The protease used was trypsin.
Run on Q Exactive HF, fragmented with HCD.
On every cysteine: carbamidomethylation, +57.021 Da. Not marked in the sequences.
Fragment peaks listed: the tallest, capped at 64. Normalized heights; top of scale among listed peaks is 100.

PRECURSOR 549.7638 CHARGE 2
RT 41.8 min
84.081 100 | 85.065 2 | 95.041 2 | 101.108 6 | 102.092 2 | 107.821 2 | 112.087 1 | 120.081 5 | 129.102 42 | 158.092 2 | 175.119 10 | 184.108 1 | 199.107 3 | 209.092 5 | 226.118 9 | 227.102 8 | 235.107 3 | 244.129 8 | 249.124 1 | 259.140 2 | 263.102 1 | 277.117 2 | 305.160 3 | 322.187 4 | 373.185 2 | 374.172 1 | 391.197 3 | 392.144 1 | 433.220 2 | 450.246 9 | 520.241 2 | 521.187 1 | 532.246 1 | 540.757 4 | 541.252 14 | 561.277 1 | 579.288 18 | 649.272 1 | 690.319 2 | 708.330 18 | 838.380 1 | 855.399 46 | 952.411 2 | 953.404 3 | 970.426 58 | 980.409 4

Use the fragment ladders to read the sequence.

Precursor m/z = 549.7638, charge = 2+, neutral mass = 1097.513 Da.

From a start of water plus a proton (19.018), the y ions read from the C-terminal end:
y1 175.119: +156.101 = R
y2 322.187: +147.068 = F
y3 450.246: +128.059 = Q
y4 579.288: +129.042 = E
y5 708.330: +129.042 = E
y6 855.399: +147.069 = F
y7 970.426: +115.027 = D
Last y ion to MH+: 128.09 = K

b series read N-terminus first; origin at a proton (1.007):
b2 244.129: +243.122 = possibly D + K, or R + S
b3 391.197: +147.068 = F
b4 520.241: +129.044 = E

The peptide comes out as KDFEEQFR, calculated mass 1097.514 Da.

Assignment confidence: almost certain
Fragment ions:
- 84.081: immonium K-NH3
- 101.108: a1
- 112.087: immonium R-NH3
- 120.081: immonium F
- 158.092: y1-NH3
- 175.119: y1
- 226.118: b2-H2O
- 227.102: b2-NH3
- 235.107: int DF-CO
- 244.129: b2
- 249.124: int FE-CO
- 263.102: int DF
- 277.117: int FE
- 305.160: y2-NH3
- 322.187: y2
- 373.185: b3-H2O
- 374.172: b3-NH3
- 391.197: b3
- 392.144: int DFE
- 433.220: y3-NH3
- 450.246: y3
- 520.241: b4
- 521.187: int DFEE
- 540.757: precursor-H2O(2+)
- 541.252: precursor-NH3(2+)
- 561.277: y4-H2O
- 579.288: y4
- 690.319: y5-H2O
- 708.330: y5
- 838.380: y6-NH3
- 855.399: y6
- 952.411: y7-H2O
- 953.404: y7-NH3
- 970.426: y7